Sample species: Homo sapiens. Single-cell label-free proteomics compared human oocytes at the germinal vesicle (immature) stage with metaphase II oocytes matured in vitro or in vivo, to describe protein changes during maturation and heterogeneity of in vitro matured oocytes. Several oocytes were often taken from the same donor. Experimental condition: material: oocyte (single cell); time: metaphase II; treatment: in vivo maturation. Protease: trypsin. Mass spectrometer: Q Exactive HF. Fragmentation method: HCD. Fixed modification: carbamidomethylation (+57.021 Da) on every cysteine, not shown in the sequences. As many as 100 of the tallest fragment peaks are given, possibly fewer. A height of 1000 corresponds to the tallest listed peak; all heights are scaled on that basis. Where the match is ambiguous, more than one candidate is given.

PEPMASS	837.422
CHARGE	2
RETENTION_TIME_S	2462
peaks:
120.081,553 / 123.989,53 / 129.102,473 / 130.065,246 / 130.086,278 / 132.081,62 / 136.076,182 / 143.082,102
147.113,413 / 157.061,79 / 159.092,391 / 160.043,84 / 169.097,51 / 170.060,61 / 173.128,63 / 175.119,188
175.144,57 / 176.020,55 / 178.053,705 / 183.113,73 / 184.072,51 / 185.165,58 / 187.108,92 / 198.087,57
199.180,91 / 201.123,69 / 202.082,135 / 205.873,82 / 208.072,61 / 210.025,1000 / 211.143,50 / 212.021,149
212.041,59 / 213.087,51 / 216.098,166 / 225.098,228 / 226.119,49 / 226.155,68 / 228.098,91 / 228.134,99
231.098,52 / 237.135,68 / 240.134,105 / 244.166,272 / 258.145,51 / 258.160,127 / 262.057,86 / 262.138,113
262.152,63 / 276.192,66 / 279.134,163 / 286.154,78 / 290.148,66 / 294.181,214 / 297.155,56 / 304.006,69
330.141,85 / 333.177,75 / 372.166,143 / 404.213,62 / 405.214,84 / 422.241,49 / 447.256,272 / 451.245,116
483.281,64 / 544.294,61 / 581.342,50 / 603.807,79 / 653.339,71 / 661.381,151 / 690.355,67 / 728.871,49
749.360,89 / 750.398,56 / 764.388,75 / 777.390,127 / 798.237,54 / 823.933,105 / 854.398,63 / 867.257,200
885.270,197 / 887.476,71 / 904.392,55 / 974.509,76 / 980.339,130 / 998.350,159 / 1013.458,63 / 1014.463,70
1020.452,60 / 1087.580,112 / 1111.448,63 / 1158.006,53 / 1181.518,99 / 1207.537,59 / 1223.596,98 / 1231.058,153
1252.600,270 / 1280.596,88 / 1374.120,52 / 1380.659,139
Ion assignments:
- immonium F, 120.08
- y(1)-18, 129.10
- y(1), 147.11
- y(1)-17, 130.09
- b(10), 1252.60
- y(2), 294.18
- immonium Y, 136.08
- b(5), 661.38
- b(11), 1380.66
- b(3), 451.25
- y(10), 1223.60
- y(3)-17, 405.21
- b(8), 974.51
- b(7), 887.48
- y(8) 13C, 1014.46
- y(11)(2+), 690.36
- y(8), 1013.46
- y(3), 422.24
Likeliest peptide: FFRPLPESYDQFK 99%
Modified residues: none | Monoisotopic mass: 1672.8249 Da | Protein match: Poly(A)-specific ribonuclease PNLDC1 (PNLDC1, Q8NA58) | Observed mass: 1672.829 Da